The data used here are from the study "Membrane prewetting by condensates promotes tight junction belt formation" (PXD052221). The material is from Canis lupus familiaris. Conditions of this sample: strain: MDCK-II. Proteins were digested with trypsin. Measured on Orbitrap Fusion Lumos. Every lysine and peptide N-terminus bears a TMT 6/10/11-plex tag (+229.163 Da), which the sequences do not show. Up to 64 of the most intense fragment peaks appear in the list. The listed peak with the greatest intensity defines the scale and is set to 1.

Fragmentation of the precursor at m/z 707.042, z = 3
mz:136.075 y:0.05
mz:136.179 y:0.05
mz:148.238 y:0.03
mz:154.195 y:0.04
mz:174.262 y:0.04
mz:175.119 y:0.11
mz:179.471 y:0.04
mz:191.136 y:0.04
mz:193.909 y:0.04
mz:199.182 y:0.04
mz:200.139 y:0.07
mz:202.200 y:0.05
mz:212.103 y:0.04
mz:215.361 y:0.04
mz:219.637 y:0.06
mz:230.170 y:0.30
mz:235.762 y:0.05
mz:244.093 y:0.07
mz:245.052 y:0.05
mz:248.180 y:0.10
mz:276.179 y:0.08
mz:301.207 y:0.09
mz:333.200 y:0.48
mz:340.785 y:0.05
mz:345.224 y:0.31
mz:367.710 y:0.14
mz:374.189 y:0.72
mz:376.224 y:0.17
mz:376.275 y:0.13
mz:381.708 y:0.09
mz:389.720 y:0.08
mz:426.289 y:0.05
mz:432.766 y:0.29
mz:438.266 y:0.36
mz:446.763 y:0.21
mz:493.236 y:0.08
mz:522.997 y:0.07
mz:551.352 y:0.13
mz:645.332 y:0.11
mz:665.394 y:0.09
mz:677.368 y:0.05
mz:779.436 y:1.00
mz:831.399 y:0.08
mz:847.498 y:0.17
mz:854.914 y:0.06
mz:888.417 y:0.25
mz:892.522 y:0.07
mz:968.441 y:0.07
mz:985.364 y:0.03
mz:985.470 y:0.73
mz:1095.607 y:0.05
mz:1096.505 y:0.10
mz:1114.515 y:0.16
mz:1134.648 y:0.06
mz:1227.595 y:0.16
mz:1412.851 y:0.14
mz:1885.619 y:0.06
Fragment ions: y1+ +R at 175.119, y3+ +GL at 345.224, y6+ +QGD at 645.332, y8+ +GE at 831.399, y9+ +G at 888.417, y10+ +P at 985.470, y10++ at 493.236, y11+ +E at 1114.515, y12+ +I at 1227.595, b1+ +A at 301.207, b2+ +H at 438.266, b2++ at 219.637, b3+ +L at 551.352, b3++ at 276.179, b4+ +N at 665.394, b4++ at 333.200, b5+ +N at 779.436, b6+ +I at 892.522, b6++ at 446.763, b8+ +IE at 1134.648, y10-NH3+ at 968.441, y11-H2O+ at 1096.505, b5-NH3++ at 381.708, int. PGG at 212.103, int. GGE at 244.093, whole tag at 230.170
Candidates, best first:
* AHLNNIIEPGGEQGDGLR (0.99)
Modifications: only the fixed ones
Formula: C87[13C]4H148N27[15N]O30
Matched intensity: 64%
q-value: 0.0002
Observed mass: 2118.104 Da
Residues whose order the peaks leave open: G11-E12, Q13-D15, G16-L17